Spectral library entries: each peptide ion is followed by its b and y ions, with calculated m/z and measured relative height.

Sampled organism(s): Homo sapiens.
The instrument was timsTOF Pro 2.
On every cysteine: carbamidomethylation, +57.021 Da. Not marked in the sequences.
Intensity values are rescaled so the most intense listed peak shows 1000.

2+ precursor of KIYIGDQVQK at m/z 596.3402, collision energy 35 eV
> [275.171,916] y(2)
> [405.250,580] b(3)
> [502.298,571] y(4)
> [518.334,328] b(4)
> [617.325,731] y(5)
> [674.347,655] y(6)
> [690.382,588] b(6)
> [787.431,471] y(7)
> [818.441,908] b(7)
> [917.509,697] b(8)
> [950.494,1000] y(8)
> [1045.568,513] b(9)
> [1063.578,546] y(9)

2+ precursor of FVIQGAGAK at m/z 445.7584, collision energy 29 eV
> [275.171,960] y(3)
> [403.230,1000] y(5)
> [531.289,430] y(6)
> [644.373,790] y(7)
> [743.441,730] y(8)

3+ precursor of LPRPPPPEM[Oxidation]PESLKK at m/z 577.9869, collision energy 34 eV
> [275.208,404] y(2)
> [281.179,478] b(5)++
> [329.705,269] b(6)++
> [351.213,232] y(6)++
> [367.245,246] b(3)
> [378.232,246] b(7)++
> [388.292,229] y(3)
> [424.731,316] y(7)++
> [442.753,414] b(8)++
> [464.298,189] b(4)
> [475.324,589] y(4)
> [561.351,280] b(5)
> [586.305,310] y(10)++
> [604.366,182] y(5)
> [658.404,236] b(6)
> [672.834,185] b(12)++
> [683.358,280] y(12)++
> [701.419,1000] y(6)
> [761.408,306] y(13)++
> [809.935,266] y(14)++
> [848.455,168] y(7)
> [884.499,404] b(8)
> [977.497,155] y(8)
> [1031.534,158] b(9)
> [1074.550,158] y(9)
> [1171.603,135] y(10)

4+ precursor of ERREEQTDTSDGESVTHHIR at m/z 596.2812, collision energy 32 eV
> [288.203,923] y(2)
> [425.262,705] y(3)
> [562.321,846] y(4)
> [663.369,269] y(5)
> [674.292,1000] b(11)++
> [762.437,808] y(6)
> [810.840,269] b(14)++
> [849.469,641] y(7)
> [860.374,808] b(15)++

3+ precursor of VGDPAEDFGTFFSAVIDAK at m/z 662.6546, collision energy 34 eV
> [369.177,204] b(4)
> [446.261,670] y(4)
> [545.329,689] y(5)
> [569.257,505] b(6)
> [616.366,408] y(6)
> [684.284,787] b(7)
> [703.398,456] y(7)
> [831.352,602] b(8)
> [850.467,728] y(8)
> [857.920,1000] y(16)++
> [915.433,388] y(17)++
> [989.421,583] b(10)
> [997.535,408] y(9)
> [1136.490,223] b(11)
> [1283.558,485] b(12)

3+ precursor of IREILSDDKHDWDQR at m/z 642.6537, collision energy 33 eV
> [303.178,1000] y(2)
> [492.736,947] y(7)++
> [512.319,553] b(4)
> [535.796,840] b(9)++
> [604.284,436] y(4)
> [712.435,426] b(6)
> [719.311,968] y(5)
> [812.392,660] b(13)++
> [856.370,638] y(6)
> [876.421,96] b(14)++
> [942.489,117] b(8)
> [1070.584,340] b(9)

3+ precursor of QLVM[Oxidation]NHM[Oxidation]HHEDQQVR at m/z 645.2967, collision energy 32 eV
> [456.220,721] y(7)++
> [488.254,279] b(4)
> [524.750,698] y(8)++
> [530.305,589] y(4)
> [580.758,938] b(9)++
> [645.279,1000] b(10)++
> [645.331,550] y(5)
> [666.797,419] y(10)++
> [723.818,628] y(11)++
> [739.356,426] b(6)
> [774.374,535] y(6)
> [797.336,915] y(12)++
> [830.851,473] b(13)++
> [846.870,783] y(13)++
> [880.386,550] b(14)++
> [903.412,713] y(14)++
> [911.433,279] y(7)
> [1023.450,667] b(8)